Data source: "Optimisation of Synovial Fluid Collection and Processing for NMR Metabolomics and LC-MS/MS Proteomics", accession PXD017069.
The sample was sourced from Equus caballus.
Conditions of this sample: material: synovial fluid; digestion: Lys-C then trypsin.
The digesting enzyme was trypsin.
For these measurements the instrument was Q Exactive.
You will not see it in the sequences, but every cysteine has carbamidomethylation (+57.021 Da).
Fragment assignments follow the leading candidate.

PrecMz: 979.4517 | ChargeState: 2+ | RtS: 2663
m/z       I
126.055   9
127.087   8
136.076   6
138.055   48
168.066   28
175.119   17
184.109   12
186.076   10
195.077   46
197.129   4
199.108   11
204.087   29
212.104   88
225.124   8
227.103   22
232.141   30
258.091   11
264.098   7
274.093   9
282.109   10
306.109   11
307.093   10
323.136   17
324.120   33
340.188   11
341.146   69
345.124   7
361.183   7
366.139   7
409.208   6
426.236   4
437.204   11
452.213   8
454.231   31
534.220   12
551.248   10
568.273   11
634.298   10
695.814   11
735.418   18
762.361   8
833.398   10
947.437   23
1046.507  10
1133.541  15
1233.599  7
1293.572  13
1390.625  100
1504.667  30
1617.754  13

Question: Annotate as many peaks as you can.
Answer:
  175.119 y1
  232.141 y2
  361.183 y3
  634.298 y5
  762.361 y6
  833.398 y7
  947.437 y8
  1046.507 y9
  1133.541 y10
  1293.572 y11
  1390.625 y12
  695.814 y12^2+
  1504.667 y13
  1617.754 y14
  212.104 b2
  341.146 b3
  454.231 b4
  568.273 b5
  195.077 b2-NH3
  323.136 b3-H2O
  324.120 b3-NH3
  437.204 b4-NH3
  551.248 b5-NH3
  184.109 a2
  426.236 a4
  199.108 int(PE-CO)
  227.103 int(PE)
  258.091 int(PC)
  340.188 int(PEL)
  345.124 int(PCS)

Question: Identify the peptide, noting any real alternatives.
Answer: NPELNPCSVNAQCIEGR, probability 0.99

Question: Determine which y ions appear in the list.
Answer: y1, y2, y3, y5, y6, y7, y8, y9, y10, y11, y12, y13 and y14.

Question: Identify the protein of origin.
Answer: Thrombospondin-4 (THBS4, F7E0P3), residues 426 to 442.

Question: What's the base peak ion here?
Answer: The ion y12 accounts for m/z 1390.625: the last 12 residues (PCSVNAQCIEGR), charge 1+.

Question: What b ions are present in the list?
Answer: b2, b3, b4 and b5.